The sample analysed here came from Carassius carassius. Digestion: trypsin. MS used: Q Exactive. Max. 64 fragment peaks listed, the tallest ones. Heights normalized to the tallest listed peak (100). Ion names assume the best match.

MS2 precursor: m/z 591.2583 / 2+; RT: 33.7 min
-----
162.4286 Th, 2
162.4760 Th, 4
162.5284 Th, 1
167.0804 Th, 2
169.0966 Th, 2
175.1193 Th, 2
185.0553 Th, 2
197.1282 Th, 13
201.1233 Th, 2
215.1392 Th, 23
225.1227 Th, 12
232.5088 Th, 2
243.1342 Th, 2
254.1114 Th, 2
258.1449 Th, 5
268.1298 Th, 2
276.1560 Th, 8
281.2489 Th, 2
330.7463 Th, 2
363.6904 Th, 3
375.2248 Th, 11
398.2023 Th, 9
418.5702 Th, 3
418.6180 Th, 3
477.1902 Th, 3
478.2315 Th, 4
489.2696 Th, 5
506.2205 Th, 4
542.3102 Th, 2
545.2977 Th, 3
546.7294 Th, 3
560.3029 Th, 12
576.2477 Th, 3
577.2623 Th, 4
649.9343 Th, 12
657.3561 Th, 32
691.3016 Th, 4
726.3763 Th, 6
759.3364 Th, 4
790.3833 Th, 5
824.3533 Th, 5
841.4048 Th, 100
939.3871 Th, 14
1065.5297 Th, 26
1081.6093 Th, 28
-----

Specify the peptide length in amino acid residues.
Its length is 10 residues.

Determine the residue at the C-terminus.
K = lysine.

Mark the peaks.
841.4048 → y8-H3PO4
657.3561 → y6
215.1392 → a2
939.3871 → y8
560.3029 → y5
225.1227 → b2-H2O
375.2248 → y3
276.1560 → y2
726.3763 → y7-H3PO4
824.3533 → y7
258.1449 → y2-H2O
489.2696 → y4
363.6904 → y7-H3PO4^2
243.1342 → b2
169.0966 → int PA

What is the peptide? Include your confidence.
ELDS(+79.97)PANVEK
Certainty: 0.99

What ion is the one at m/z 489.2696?
m/z 489.2696 is y4: the last 4 residues (NVEK), charge 1+.

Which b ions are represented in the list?
b2.